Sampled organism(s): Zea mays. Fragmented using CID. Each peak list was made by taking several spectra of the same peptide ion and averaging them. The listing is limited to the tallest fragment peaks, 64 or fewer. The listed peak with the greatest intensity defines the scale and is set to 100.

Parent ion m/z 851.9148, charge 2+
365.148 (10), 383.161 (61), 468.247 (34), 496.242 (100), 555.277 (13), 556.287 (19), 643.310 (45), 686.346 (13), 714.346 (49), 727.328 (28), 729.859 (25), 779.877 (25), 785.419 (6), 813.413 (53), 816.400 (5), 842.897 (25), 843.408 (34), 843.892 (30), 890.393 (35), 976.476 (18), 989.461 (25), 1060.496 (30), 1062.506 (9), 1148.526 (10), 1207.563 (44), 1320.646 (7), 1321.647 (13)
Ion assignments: b4-H2O+ = 365.148, b4+ = 383.161, a5+ = 468.247, b5+ = 496.242, y4+ = 555.277, b6+ = 643.310, a7+ = 686.346, b7+ = 714.346, y6+ = 727.328, y13++ = 779.877, a8+ = 785.419, b8+ = 813.413, parent-H2O++ = 842.897, parent-H2O++ iso1 = 843.408, y7+ = 890.393, b9+ = 976.476, y8+ = 989.461, y9+ = 1060.496, b11+ = 1148.526, y10+ = 1207.563, y11+ = 1320.646
Call: SGTHIFAVYGDNFFK
Est. probability: 0.99
Could also be: none found
Matched intensity: 87%